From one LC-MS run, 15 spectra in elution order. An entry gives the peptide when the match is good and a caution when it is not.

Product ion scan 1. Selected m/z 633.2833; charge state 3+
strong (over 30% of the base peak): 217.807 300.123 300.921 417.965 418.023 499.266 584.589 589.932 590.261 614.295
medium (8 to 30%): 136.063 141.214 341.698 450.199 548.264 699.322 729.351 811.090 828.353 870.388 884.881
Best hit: none found

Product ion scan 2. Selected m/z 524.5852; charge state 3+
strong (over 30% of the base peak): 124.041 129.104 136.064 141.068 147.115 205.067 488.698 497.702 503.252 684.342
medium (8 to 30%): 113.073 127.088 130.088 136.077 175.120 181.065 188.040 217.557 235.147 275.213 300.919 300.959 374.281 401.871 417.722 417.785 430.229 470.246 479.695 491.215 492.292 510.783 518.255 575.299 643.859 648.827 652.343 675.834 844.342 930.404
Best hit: GM(ox)AM(ox)EYRPDDVKK [high, 98%]
Molecular formula: C65H106N18O23S2
Explained intensity: 48%
Stretches of unproven order: G1-M2, Y6-D10
Assigned peaks: y1-H2O 129.104; y11(2+) 684.342; y1 147.115; b2-CH4SO 141.068; parent-CH4SO(3+) 503.252; b2 205.067; y1-NH3 130.088; y11-CH4SO(2+) 652.343; y10(2+) 648.827; Y immonium 136.077; y3 374.281; y8(2+) 510.783; y2 275.213; y9(2+) 575.299; y11-NH3(2+) 675.834

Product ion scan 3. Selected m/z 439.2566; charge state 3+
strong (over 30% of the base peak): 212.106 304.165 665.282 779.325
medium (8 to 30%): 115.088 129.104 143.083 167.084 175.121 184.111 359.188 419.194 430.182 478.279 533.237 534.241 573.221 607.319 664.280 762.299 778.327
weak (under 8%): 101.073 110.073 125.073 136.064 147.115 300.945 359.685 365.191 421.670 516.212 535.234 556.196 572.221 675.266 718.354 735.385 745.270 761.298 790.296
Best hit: not identified

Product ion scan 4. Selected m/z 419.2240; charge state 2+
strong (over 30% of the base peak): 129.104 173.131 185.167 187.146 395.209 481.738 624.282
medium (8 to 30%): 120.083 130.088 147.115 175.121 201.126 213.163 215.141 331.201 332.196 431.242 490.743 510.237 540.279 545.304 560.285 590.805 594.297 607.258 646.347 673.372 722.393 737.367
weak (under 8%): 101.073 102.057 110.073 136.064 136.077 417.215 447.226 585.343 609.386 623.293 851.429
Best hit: VINDYGR as its M+1 isotope [fairly high, 90%]
Molecular formula: C36H57N11O12
Explained intensity: 37%
Stretches of unproven order: Y5-G6
Assigned peaks: y5 624.282; a2 185.167; y3 395.209; y6 737.367; b2 213.163; y1 175.121; y5-NH3 607.258; y4 510.237; Y immonium 136.077

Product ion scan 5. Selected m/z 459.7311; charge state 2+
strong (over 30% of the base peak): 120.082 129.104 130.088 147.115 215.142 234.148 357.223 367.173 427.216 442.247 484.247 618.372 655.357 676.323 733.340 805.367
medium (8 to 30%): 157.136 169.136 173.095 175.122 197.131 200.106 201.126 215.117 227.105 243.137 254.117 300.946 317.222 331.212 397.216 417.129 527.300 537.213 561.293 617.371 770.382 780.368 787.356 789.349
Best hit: unassigned

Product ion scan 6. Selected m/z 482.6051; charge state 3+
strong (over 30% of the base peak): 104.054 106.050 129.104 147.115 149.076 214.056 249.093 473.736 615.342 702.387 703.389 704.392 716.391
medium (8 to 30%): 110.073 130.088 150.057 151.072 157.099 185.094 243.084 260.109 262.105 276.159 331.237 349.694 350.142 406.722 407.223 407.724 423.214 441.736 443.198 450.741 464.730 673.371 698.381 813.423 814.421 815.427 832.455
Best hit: no reliable match

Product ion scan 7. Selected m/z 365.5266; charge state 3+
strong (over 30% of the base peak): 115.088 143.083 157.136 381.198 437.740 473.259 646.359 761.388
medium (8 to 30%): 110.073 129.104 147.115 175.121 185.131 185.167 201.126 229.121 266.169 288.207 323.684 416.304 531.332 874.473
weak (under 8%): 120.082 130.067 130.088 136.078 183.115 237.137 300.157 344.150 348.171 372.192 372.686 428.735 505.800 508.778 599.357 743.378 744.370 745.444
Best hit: no peptide assigned

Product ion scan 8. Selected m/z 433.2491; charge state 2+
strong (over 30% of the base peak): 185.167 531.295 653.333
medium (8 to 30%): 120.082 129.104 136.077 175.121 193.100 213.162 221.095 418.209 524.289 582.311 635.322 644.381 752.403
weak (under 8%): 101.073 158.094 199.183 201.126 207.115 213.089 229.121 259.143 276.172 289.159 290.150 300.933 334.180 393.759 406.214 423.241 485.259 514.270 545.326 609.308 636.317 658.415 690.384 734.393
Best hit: LVETFTR [high, 99%]
Molecular formula: C39H64N10O12
Explained intensity: 63%
Protein: Membrane protein (C122C_0986, A0A9Q3SYQ0)
Protein positions: 224-230
Species: Leuconostoc gasicomitatum
Stretches of unproven order: none
Assigned peaks: y5 653.333; a2 185.167; y4 524.289; y6 752.403; y1 175.121; b2 213.162; y5-H2O 635.322; F immonium 120.082; y3 423.241; y2-NH3 259.143; y2 276.172; int VE 229.121; y3-NH3 406.214; y1-NH3 158.094; int VE-CO 201.126; y6-H2O 734.393

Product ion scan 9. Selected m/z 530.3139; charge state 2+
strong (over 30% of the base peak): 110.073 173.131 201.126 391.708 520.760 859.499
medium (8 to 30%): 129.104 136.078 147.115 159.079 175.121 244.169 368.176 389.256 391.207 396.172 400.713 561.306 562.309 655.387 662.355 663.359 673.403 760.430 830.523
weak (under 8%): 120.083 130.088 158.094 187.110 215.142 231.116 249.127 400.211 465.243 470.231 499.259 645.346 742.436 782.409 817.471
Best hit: SIVSSQTLPK [medium, 80%]
Assigned peaks: a2 173.131; b2 201.126; y8 859.499; y7 760.430; y2 244.169; y1-H2O 129.104; y1 147.115; y6 673.403; y6-H2O 655.387; y1-NH3 130.088

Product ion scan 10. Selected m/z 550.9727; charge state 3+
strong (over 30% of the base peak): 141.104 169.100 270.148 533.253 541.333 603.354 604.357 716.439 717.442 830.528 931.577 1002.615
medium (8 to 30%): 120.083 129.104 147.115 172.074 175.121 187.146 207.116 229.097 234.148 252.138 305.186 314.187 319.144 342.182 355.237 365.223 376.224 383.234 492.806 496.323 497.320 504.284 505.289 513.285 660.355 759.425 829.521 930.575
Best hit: no confident match

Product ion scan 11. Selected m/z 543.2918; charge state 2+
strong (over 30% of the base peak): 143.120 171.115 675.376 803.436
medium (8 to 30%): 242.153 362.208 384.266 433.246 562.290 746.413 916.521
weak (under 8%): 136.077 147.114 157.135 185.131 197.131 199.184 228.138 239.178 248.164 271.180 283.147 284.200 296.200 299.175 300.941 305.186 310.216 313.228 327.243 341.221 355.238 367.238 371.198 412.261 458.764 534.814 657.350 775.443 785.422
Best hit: unknown

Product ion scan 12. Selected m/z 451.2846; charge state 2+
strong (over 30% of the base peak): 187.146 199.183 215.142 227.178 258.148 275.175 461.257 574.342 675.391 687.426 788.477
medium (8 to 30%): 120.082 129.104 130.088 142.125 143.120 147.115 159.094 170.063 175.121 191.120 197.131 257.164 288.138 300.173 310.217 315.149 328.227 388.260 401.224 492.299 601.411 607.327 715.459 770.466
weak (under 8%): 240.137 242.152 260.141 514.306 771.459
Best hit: ITILWQK [fairly high, 90%]
Molecular formula: C44H72N10O10
Explained intensity: 69%
Stretches of unproven order: none
Assigned peaks: int IL-CO 199.183; y6 788.477; a2 187.146; y4 574.342; y5 687.426; y3 461.257; y2 275.175; b2 215.142; y2-NH3 258.148; int IL 227.178; W immonium 159.094; y2-H2O 257.164; y1-H2O 129.104; int WQ 315.149; y1 147.115; b2-H2O 197.131; y6-H2O 770.466; b3-H2O 310.217; int LW 300.173; b3 328.227; y1-NH3 130.088; int TILW 514.306

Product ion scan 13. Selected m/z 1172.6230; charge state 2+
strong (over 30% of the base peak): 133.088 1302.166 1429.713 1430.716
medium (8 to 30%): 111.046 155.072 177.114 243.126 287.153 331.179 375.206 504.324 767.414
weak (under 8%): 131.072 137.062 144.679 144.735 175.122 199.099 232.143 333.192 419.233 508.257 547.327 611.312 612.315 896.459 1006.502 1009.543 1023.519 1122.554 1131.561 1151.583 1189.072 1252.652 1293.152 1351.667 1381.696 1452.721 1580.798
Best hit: no peptide assigned

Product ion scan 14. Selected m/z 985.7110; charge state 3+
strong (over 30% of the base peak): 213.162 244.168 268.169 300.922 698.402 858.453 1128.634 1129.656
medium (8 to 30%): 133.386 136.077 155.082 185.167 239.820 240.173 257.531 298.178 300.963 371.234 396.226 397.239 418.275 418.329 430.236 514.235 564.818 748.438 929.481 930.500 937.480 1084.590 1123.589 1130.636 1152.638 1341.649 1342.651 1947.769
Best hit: unassigned

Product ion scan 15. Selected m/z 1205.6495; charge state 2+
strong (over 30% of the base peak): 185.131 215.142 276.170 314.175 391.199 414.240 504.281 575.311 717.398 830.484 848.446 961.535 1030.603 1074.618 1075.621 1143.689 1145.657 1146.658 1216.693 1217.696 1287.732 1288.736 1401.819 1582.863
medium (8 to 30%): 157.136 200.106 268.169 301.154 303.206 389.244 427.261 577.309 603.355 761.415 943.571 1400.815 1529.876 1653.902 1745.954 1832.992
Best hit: unidentified

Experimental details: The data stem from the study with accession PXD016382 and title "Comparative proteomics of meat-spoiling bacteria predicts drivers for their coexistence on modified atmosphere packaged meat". The sample: material: bacterial cells; medium: meat simulation medium; time: exponential growth phase. Protein digestion was performed with trypsin. The instrument was Q Exactive HF-X, and the fragmentation method was HCD.